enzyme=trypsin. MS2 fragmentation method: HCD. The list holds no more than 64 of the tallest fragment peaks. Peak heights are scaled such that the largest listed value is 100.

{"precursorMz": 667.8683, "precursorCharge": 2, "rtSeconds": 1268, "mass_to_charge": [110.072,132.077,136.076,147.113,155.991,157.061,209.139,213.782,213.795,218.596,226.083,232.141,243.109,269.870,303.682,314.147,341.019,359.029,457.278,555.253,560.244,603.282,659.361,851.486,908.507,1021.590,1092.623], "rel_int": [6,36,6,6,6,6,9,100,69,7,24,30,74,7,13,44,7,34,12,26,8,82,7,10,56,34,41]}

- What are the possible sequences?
  NQALGTHRPVNK
Chance of being right: 99%

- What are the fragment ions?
    110.072 immonium H
  147.113 y(1)
  226.083 b(2)-NH3
  243.109 b(2)
  314.147 b(3)
  457.278 y(4)
  659.361 p-NH3 2+
  851.486 y(7)
  908.507 y(8)
  1021.590 y(9)
  1092.623 y(10)

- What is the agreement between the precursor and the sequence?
  The theoretical m/z is 667.8680, which gives an error of +0.4 ppm.

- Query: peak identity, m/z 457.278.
  The peak at m/z 457.278 comes from y(4), that is, the last 4 residues (PVNK), charge 1+.

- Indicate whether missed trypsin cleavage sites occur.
  No missed cleavages.

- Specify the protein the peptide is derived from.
  RAS protein activator like-3 (RASAL3, Q86YV0, Homo sapiens), residues 879 to 890.